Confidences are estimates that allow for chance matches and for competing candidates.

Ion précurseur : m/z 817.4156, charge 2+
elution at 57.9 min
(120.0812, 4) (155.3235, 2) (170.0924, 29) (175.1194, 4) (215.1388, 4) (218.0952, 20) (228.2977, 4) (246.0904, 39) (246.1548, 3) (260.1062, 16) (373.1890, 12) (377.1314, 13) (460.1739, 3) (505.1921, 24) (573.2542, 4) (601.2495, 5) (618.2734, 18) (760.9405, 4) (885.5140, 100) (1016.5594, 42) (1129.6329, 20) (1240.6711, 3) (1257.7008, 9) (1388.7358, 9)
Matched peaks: 175.1194: y(1), 218.0952: a(2), 246.0904: b(2), 246.1548: y(2), 260.1062: MQ internal, 373.1890: MQL internal, 377.1314: b(3), 505.1921: b(4), 601.2495: b(5)-NH3, 618.2734: b(5), 885.5140: y(9), 1016.5594: y(10), 1129.6329: y(11), 1240.6711: y(12)-NH3, 1257.7008: y(12), 1388.7358: y(13)
Peptide: [Carbamidomethyl]-GMMQLMPATASLVAR [low, 45%] or GM[Carbamidomethyl]MQLMPATASLVAR [very low, 25%] or something unlisted [very low, 30%]
Observed mass: 1632.817 Da

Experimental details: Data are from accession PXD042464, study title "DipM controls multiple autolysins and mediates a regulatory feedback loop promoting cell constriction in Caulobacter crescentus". The sample analysed here came from Caulobacter vibrioides. Sample conditions: strain: NA1000 derivative; material: cells; extract: anti-FLAG co-immunoprecipitation after formaldehyde crosslinking. The enzyme used for digestion was trypsin. Instrument: Q Exactive Plus, HCD.